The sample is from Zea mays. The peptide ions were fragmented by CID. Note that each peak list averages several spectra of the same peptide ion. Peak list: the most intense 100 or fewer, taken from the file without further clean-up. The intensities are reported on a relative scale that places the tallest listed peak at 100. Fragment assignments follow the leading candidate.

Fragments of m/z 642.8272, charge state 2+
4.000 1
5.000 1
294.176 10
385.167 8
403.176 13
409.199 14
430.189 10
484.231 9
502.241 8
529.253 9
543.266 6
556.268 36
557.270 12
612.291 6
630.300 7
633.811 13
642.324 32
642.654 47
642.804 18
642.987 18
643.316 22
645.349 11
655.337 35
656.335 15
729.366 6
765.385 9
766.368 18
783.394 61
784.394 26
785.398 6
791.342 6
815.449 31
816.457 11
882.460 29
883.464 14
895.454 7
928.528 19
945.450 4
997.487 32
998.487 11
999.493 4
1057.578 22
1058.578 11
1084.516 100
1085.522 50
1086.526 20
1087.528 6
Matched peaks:
  294.18 y2
  409.20 y3
  556.27 y4
  655.34 y5
  783.39 y6
  882.46 y7
  997.49 y8
  1084.52 y9
  403.18 b4
  502.24 b5
  630.30 b6
  729.37 b7
  765.39 y6-H2O
  766.37 y6-NH3
  385.17 b4-H2O
  484.23 b5-H2O
  612.29 b6-H2O
  633.81 precursor-H2O^2
  430.19 int(SDVQ)
  557.27 y4 isotope
  656.34 y5 isotope
  784.39 y6 isotope
  785.40 y6 2nd isotope
  883.46 y7 isotope
  998.49 y8 isotope
  999.49 y8 2nd isotope
  1085.52 y9 isotope
  1086.53 y9 2nd isotope
  1087.53 y9 3rd isotope
Matches:
- SLSDVQVFDFK [0.99]
Modifications: none
Elemental formula: C59H89N13O19
Calculated mass: 1283.6398 Da
Intensity explained: 68%